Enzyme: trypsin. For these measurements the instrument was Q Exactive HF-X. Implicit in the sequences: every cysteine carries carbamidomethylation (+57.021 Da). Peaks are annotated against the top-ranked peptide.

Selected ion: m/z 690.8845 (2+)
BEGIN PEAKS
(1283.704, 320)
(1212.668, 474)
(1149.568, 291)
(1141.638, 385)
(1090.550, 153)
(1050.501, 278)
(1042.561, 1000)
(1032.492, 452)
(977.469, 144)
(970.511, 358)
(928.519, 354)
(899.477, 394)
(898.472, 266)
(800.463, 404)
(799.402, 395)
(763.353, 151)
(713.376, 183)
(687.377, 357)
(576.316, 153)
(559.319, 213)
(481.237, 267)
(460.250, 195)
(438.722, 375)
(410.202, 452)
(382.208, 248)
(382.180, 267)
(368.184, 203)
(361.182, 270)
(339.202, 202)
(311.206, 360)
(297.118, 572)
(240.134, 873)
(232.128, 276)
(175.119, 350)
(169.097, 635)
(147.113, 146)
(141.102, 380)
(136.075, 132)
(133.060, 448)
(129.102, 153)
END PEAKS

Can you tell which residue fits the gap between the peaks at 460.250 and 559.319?
The step is 99.069; valine (V) has residue mass 99.068 and matches it.

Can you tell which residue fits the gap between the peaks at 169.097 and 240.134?
The difference is 71.037, which corresponds to alanine (A), residue mass 71.037.

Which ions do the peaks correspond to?
| m/z | ion |
|---|---|
| 175.119 | y1+ +R |
| 361.182 | y3+ +GE |
| 460.250 | y4+ +V |
| 559.319 | y5+ +V |
| 687.377 | y6+ +Q |
| 800.463 | y7+ +L |
| 928.519 | y8+ +Q |
| 1042.561 | y9+ +N |
| 1141.638 | y10+ +V |
| 1212.668 | y11+ +A |
| 1283.704 | y12+ +A |
| 169.097 | b2+ +PA |
| 240.134 | b3+ +A |
| 339.202 | b4+ +V |
| 141.102 | a2+ |
| 311.206 | a4+ |

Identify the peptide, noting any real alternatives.
PAAVNQLQVVGER (secure, 99%)

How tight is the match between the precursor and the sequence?
+1.7 ppm, based on a calculated m/z of 690.8833.